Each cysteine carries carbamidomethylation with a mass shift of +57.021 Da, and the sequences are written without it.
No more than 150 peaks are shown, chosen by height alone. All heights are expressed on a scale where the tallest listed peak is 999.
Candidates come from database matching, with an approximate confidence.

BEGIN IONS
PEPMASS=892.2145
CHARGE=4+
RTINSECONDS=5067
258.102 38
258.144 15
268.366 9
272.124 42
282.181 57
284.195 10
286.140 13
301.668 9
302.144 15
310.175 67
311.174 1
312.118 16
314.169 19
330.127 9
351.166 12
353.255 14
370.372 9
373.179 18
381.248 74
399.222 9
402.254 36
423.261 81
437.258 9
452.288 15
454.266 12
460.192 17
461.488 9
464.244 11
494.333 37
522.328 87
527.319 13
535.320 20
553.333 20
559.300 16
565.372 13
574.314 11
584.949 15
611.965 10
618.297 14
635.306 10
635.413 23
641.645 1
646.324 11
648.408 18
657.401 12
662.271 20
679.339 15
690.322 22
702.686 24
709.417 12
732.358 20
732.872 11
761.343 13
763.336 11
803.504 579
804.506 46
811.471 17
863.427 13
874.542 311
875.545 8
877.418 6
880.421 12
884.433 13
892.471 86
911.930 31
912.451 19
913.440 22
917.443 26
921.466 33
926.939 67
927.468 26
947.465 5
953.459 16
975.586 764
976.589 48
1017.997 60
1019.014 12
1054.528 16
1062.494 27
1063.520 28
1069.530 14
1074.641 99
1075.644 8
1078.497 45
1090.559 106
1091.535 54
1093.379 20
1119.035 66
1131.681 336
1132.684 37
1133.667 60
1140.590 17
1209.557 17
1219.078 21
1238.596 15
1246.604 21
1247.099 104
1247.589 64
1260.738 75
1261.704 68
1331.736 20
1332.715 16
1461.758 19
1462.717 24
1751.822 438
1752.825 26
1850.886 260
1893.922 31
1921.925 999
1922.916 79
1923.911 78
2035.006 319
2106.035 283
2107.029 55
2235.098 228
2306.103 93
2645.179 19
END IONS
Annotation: 310.175 y2; 423.261 y3; 522.328 y4; 635.413 y5; 803.504 y7; 402.254 y7++; 874.542 y8; 975.586 y9; 1074.641 y10; 1131.681 y11; 1260.738 y12; 1331.736 y13; 286.140 b3; 527.319 b5; 464.244 b8++; 1090.559 b9; 1462.717 b13; 1751.822 b16; 1850.886 b17; 1921.925 b18; 2035.006 b19; 1017.997 b19++; 2106.035 b20; 702.686 b20+++; 2235.098 b21; 2306.103 b22; 1246.604 b24++; 1140.590 b33+++; 917.443 b17-NH3++; 1209.557 b23-NH3++; 258.144 a3; 1893.922 a18; 272.124 int. AEA; 282.181 int. PAI; 284.195 int. VAL; 312.118 int. EAE-H2O; 314.169 int. LAE; 330.127 int. EAE; 381.248 int. PAIV; 399.222 int. DVAL; 494.333 int. PAIVL; 804.506 y7 M+1; 875.545 y8 M+1; 976.589 y9 M+1; 1075.644 y10 M+1; 1132.684 y11 M+1; 1752.825 b16 M+1; 1922.916 b18 M+1; 1923.911 b18 M+2; 2107.029 b20 M+1
Matches:
* VADKLRDEYPFGASSDVALAEAEGVTAPAIVLYK (very high, 99%)
Calculated monoisotopic mass: 3564.8352 Da
Precursor error: -1.8 ppm
Intensity explained: 80%
Cleavages seen: 22 of 33
Protein's organism: Sordaria macrospora
Precursor neutral mass: 3564.829 Da

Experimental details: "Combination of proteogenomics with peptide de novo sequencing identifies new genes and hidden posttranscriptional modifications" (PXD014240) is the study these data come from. Sample from Sordaria macrospora. The sample: strain: R19027 (wild type); genotype: wild type; genome: PRJNA391581; material: mycelium; time: 7 days; medium: BMM liquid medium; method: trypsin digestion, pH 8. The protease used was trypsin.